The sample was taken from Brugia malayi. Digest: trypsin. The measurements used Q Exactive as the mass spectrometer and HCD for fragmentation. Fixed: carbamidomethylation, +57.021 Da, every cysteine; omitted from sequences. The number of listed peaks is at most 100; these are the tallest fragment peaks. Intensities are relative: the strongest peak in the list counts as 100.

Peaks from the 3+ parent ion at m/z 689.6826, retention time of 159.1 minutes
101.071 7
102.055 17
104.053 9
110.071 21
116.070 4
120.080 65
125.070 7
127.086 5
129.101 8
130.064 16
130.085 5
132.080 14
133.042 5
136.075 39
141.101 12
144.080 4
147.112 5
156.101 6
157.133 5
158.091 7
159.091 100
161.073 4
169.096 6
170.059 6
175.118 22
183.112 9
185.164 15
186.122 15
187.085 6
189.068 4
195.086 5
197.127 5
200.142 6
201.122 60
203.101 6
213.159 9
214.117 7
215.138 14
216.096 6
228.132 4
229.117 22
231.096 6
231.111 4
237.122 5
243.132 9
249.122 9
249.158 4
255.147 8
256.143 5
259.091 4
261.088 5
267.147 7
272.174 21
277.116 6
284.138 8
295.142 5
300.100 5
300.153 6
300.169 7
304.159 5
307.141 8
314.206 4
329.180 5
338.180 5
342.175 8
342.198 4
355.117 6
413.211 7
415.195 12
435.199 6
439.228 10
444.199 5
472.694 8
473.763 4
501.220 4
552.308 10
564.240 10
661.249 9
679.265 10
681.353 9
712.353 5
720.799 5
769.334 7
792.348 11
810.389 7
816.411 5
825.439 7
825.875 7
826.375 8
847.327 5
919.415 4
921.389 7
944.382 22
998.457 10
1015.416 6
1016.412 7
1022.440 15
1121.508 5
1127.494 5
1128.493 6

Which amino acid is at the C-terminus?
Arginine, written R.

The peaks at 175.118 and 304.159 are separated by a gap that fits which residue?
The separation is 129.041, consistent with glutamate (E) at residue mass 129.043.

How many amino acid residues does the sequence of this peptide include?
Residue count: 17.

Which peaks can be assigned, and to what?
  175.118 y_1
  304.159 y_2
  435.199 y_3
  564.240 y_4
  679.265 y_5
  792.348 y_6
  921.389 y_7
  1022.440 y_8
  1121.508 y_9
  243.132 b_2
  158.091 y_1-NH3
  661.249 y_5-H2O
  816.411 b_7-NH3
  215.138 a_2
  329.180 a_3
  102.055 E immonium
  104.053 M immonium
  136.075 Y immonium

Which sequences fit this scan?
IENTLVYIVTELDEMER, probability 99%
Further peaks fit a co-eluting peptide: DIWLVEFFAPWCGHCK [z=3] - y_1 147.112, b_2 229.117, y_2 307.141, b_3 415.195, y_3 444.199, y_4 501.220, y_6 847.327, y_7 944.382, y_8 1015.416